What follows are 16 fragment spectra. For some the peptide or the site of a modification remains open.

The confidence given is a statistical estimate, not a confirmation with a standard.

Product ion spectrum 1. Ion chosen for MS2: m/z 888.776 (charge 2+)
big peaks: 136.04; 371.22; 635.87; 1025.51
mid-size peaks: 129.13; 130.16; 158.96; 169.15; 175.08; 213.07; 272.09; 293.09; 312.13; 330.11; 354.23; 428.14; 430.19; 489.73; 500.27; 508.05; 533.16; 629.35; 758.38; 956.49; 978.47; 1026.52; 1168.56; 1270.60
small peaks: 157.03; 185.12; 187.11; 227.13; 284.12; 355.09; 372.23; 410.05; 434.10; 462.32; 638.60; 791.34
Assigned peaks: 175.08 = y(1) +R | 371.22 = y(3) +PV | 500.27 = y(4) +E | 629.35 = y(5) +E | 758.38 = y(6) +E | 354.23 = y(3)-NH3 | 956.49 = y(8)-H3PO4 | 157.03 = b(2)-H3PO4 | 272.09 = b(3)-H3PO4 | 227.13 = a(2) | 158.96 = imm(W) | 372.23 = y(3) iso1
Sequences that fit:
1. SS[+79.9663]DWS[+79.9663]S[+79.9663]EEEEPVR, fair
2. S[+79.9663]SDWS[+79.9663]S[+79.9663]EEEEPVR, speculative

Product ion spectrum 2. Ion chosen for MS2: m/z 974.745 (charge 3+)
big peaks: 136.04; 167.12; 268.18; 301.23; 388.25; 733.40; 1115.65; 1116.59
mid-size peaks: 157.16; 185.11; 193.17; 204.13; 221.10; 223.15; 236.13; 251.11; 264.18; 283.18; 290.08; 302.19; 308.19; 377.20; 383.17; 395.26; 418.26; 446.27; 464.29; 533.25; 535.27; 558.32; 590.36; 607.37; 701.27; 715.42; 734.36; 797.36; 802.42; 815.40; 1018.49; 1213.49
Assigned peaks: nothing assigned
Sequences that fit: no confident match

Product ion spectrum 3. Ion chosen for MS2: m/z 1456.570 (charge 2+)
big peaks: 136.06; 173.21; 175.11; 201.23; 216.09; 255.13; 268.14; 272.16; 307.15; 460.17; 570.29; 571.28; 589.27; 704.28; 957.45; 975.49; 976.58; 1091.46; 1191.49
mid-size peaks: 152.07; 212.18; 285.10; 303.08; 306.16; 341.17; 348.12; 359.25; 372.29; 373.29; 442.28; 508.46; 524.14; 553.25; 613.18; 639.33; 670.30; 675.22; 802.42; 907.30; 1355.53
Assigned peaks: nothing assigned
Sequences that fit: unassigned

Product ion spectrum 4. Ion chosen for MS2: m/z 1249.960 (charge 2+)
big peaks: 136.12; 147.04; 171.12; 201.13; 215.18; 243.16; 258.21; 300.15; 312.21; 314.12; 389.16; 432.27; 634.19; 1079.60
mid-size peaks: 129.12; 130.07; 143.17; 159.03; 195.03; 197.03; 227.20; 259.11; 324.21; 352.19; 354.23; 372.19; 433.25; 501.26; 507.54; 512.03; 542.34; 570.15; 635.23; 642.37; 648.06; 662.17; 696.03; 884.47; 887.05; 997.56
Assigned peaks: nothing assigned
Sequences that fit: not identified

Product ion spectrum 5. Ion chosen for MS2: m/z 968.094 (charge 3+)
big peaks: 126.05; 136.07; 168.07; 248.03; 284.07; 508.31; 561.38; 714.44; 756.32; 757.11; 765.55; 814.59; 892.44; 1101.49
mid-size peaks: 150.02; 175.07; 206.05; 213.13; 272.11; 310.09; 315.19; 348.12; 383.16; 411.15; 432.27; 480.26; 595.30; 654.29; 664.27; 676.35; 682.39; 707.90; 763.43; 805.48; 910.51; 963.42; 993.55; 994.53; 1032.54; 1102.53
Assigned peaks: 175.07 = y(1) +R | 432.27 = y(4) +GSL | 561.38 = y(5) +E | 676.35 = y(6) +D | 805.48 = y(7) +E | 892.44 = y(8) +S | 963.42 = y(9) +A | 814.59 = y(15)²⁺ | 272.11 = b(3) +SAL | 508.31 = b(5) +VH | 595.30 = b(6) +S | 682.39 = b(7) +S | 910.51 = b(9) +VE | 1032.54 = y(10)-H3PO4 | 664.27 = b(7)-H2O | 763.43 = b(8)-H2O | 993.55 = b(10)-H2O | 480.26 = a(5) | 654.29 = a(7) | 765.55 = y(15)-H3PO4²⁺ or y(14)²⁺ | 136.07 = imm(Y) | 994.53 = b(10)-H2O iso1
Sequences that fit:
1. SALVHSSVETYTPPDTSS[+79.9663]ASEDEGSLR, tentative
2. SALVHSSVETYTPPDTS[+79.9663]SASEDEGSLR, speculative
3. SALVHSSVETYTPPDT[+79.9663]SSASEDEGSLR, speculative
4. SALVHSSVETYT[+79.9663]PPDTSSASEDEGSLR, speculative

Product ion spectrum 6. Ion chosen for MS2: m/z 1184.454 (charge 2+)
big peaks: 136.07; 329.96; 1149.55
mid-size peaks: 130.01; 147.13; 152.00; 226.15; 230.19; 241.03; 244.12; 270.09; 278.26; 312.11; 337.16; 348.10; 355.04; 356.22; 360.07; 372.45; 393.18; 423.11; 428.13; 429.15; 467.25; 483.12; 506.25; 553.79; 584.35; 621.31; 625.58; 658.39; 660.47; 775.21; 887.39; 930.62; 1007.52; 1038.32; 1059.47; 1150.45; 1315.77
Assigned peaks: nothing assigned
Sequences that fit: no confident match

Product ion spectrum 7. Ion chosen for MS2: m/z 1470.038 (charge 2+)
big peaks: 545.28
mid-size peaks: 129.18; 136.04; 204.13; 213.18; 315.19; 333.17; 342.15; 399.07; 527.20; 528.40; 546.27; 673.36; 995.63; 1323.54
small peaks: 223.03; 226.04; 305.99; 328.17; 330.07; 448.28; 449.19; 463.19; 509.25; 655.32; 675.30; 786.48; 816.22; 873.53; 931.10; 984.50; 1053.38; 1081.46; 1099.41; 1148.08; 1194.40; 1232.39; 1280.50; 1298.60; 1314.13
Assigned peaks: nothing assigned
Sequences that fit: unidentified

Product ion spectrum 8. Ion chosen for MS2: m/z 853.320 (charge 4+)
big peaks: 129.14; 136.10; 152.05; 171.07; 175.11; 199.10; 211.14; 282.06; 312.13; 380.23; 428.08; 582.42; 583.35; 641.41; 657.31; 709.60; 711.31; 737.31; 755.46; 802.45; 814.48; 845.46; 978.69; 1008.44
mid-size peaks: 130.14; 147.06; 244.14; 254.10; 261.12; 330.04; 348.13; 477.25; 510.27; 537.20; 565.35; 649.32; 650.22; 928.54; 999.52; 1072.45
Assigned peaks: nothing assigned
Sequences that fit: unassigned

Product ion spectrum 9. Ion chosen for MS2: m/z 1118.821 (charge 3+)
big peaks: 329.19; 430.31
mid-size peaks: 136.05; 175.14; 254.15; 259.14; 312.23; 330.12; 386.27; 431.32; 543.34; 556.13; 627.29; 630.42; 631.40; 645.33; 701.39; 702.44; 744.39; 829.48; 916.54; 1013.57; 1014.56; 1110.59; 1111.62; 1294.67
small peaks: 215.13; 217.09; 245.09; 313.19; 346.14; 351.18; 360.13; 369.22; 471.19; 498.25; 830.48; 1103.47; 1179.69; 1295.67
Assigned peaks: nothing assigned
Sequences that fit: unassigned

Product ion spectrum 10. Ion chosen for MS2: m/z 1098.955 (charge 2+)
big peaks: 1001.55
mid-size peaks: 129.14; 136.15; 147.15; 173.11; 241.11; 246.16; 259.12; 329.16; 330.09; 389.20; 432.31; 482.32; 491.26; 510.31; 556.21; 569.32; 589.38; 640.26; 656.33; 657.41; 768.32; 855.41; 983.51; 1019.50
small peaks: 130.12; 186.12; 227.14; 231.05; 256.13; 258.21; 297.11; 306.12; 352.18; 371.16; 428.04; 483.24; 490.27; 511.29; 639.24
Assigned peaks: nothing assigned
Sequences that fit: no peptide assigned

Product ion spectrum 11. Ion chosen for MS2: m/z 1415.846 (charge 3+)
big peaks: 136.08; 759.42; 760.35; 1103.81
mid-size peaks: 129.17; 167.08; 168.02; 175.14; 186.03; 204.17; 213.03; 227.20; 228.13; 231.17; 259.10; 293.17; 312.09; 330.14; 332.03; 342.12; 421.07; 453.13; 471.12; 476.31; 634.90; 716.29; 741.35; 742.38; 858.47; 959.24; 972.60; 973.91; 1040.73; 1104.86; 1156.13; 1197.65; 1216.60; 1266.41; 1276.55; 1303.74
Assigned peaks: nothing assigned
Sequences that fit: no confident match

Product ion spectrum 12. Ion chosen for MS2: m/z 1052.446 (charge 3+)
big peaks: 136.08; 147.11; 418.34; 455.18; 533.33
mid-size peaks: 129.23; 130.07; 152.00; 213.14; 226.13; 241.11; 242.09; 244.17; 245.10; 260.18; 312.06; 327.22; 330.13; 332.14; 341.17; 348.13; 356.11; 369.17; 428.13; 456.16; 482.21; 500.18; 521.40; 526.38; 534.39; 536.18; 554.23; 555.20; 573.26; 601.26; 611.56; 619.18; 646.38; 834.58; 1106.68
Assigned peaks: nothing assigned
Sequences that fit: not identified

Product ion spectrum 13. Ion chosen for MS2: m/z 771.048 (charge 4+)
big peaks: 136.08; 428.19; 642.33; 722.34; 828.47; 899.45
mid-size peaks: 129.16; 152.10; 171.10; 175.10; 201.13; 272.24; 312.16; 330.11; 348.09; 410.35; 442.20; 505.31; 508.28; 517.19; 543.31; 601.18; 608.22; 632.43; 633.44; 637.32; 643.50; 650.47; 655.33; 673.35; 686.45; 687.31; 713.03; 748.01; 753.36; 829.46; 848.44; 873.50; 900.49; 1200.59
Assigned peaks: nothing assigned
Sequences that fit: no confident match

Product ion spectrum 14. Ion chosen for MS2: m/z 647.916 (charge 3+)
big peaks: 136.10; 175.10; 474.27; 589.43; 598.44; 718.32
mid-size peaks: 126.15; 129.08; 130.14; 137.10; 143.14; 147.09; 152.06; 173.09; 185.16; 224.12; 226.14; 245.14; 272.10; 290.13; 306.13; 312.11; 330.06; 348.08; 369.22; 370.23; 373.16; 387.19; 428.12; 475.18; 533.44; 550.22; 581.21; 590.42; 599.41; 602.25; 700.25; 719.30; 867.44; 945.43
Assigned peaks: 175.10 = y(1) +R | 290.13 = y(2) +D | 387.19 = y(3) +P | 474.27 = y(4) +S | 589.43 = y(5) +D | 718.32 = y(6) +E | 945.43 = y(9) +GGL | 581.21 = y(11)²⁺ +ES | 272.10 = y(2)-H2O | 369.22 = y(3)-H2O | 370.23 = y(3)-NH3 | 224.12 = b(3)-H3PO4 | 475.18 = y(4) iso1 | 590.42 = y(5) iso1 | 719.30 = y(6) iso1
Sequences that fit:
1. GPS[+79.9663]SQEDESGGLEDSPDR, speculative
2. GPSS[+79.9663]QEDESGGLEDSPDR, speculative
3. GPSSQEDES[+79.9663]GGLEDSPDR, speculative

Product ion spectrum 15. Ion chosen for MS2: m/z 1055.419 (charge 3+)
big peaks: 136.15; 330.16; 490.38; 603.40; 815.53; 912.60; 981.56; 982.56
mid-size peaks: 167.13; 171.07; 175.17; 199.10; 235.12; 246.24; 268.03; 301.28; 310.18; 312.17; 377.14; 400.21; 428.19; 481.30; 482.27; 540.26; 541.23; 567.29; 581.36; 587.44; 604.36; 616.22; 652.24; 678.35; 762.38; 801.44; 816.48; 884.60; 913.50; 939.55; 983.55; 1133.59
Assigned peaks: nothing assigned
Sequences that fit: no peptide assigned

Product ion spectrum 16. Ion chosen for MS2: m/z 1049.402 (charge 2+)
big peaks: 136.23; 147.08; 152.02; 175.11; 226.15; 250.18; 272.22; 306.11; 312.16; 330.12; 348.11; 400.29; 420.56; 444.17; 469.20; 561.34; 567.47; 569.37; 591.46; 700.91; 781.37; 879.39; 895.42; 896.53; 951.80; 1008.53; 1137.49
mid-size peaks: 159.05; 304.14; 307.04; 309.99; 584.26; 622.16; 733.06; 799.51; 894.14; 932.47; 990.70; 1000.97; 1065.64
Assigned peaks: nothing assigned
Sequences that fit: not identified

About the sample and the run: Sample source (organism): Mus musculus. Spectrometer: Orbitrap Fusion Lumos. Expect fragment mass errors of up to 0.5 m/z.